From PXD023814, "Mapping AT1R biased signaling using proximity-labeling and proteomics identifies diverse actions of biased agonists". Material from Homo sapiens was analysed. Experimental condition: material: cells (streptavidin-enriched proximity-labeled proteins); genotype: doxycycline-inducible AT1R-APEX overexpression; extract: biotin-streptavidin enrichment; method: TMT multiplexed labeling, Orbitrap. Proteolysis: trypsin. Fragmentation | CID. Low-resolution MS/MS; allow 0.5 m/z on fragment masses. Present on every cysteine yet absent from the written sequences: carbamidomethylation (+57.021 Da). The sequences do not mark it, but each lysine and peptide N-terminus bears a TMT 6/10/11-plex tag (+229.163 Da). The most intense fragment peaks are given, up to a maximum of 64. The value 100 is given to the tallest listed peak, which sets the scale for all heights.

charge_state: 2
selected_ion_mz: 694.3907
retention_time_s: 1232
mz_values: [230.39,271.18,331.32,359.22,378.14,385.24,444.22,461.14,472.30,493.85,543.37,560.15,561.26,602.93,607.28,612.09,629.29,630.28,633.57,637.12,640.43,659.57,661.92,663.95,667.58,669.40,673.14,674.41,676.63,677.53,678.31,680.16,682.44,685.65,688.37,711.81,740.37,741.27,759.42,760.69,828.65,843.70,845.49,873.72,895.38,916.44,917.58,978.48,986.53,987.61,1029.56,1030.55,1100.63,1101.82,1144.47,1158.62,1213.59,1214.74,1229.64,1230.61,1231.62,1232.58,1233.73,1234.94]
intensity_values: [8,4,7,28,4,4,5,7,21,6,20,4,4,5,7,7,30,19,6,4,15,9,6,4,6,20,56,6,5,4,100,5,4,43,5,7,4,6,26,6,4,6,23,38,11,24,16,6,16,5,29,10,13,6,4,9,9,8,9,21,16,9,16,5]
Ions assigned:
629.29,y5
845.49,y7
916.44,y8
1029.56,y9
359.22,b1
472.30,b2
543.37,b3
759.42,b5
986.53,b7
1100.63,b8
1213.59,b9
271.18,y2-NH3
385.24,y3-NH3
740.37,y6-H2O
331.32,a1
444.22,a2
685.65,precursor-H2O^2+
917.58,y8 M+1
987.61,b7 M+1
1030.55,y9 M+1
1101.82,b8 M+1
1214.74,b9 M+1
Putative peptide: ELASENINLR - 0.99
Modifications: only the fixed ones
Elemental formula: C56[13C]4H103N16[15N]O20
Theoretical neutral mass: 1386.7670 Da
Mass error: -0.1 ppm
Explained intensity: 41%
Cleavages seen: 7 of 9